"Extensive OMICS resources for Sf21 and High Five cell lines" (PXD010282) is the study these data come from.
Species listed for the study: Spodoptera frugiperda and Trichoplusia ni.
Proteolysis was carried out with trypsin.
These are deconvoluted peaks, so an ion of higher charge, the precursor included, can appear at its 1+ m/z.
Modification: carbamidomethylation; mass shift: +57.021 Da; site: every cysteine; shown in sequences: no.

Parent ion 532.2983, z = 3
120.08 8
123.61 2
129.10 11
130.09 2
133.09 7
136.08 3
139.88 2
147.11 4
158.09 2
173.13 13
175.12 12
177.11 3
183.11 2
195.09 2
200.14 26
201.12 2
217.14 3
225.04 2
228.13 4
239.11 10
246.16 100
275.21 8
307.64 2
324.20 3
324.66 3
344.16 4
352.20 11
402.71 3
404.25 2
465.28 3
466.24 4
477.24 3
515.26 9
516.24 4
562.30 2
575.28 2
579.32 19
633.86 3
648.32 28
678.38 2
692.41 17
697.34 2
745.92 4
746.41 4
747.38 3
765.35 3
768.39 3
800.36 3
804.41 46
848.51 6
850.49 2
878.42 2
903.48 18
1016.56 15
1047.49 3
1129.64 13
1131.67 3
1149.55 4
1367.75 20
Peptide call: NITHLIVGVDEEKK - near certain, 99%
Formula: C70H119N19O23
Precursor error: +0.3 ppm
Intensity explained: 56%
Source protein: Breast cancer type 1 susceptibility protein-like isoform X1 (LOC113497643, A0A7E5VXI2)
Fragment matches:
129.10 y1-H2O
130.09 y1-NH3
147.11 y1
200.14 a2
228.13 b2
239.11 int TH
275.21 y2
324.66 y5 2+
352.20 int ITH
402.71 y7 2+
404.25 y3
465.28 b9-H2O 2+
466.24 b4
562.30 b5-NH3
579.32 b5
633.86 y11 2+
648.32 y5
692.41 b6
747.38 y6
804.41 y7
848.51 b8
903.48 y8
1016.56 y9
1129.64 y10
1367.75 y12